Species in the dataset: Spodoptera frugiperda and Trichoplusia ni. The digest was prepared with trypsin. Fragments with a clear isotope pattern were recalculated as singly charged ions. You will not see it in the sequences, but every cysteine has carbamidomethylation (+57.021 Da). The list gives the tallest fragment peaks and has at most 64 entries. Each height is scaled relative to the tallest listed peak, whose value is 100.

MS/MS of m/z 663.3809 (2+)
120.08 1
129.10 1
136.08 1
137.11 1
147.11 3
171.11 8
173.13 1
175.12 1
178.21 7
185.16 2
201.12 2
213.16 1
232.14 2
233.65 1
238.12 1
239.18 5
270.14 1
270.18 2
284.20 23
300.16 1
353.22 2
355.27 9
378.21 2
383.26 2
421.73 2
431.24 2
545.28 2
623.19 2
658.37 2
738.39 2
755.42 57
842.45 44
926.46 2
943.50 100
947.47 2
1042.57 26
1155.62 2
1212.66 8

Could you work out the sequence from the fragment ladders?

For the precursor at m/z 663.3809 in charge state 2+, the neutral mass is 1324.747 Da.

y series, C-terminal end first, starting from the mass of water plus a proton (19.018):
y1 175.12: +156.10 = R
y2 232.14: +57.02 = G
y4 431.24: +199.10 = a gap that may be A + Q (this step gives no order)
y5 545.28: +114.04 = N
y6 658.37: +113.09 = L/I
y7 755.42: +97.05 = P
y8 842.45: +87.03 = S
y9 943.50: +101.05 = T
y10 1042.57: +99.07 = V
y12 1212.66: +170.09 = a gap that may be A + V, or G + L/I (this step gives no order)
From the last y ion up to MH+: 113.09 = L/I

Starting from a proton (1.007), the b series reads from the N-terminus:
b2 171.11: +170.10 = a gap that may be A + V, or G + L/I (this step gives no order)
b3 284.20: +113.09 = L/I
b4 383.26: +99.06 = V

Joining the ladders at b 171.11 and y 1212.66: 57.01 = G

The steps fix LGLVTSPLN[199.10 Da]GR, where a mass stands for residues that they leave open. L is written for L/I.

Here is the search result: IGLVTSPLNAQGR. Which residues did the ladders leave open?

199.10: AQ, 199.096 by calculation
Its calculated mass is 1324.746 Da, and the precursor gives 1324.747.

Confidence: 0.99
What each peak is: 171.11: b2; 173.13: int. VT-CO; 175.12: y1; 185.16: int. LV-CO; 201.12: int. VT; 213.16: int. LV; 232.14: y2; 270.18: int. GLV; 284.20: b3; 355.27: a4; 378.21: y7²⁺; 383.26: b4; 421.73: y8²⁺; 431.24: y4; 545.28: y5; 658.37: y6; 738.39: y7-NH3; 755.42: y7; 842.45: y8; 926.46: y9-NH3; 943.50: y9; 1042.57: y10; 1212.66: y12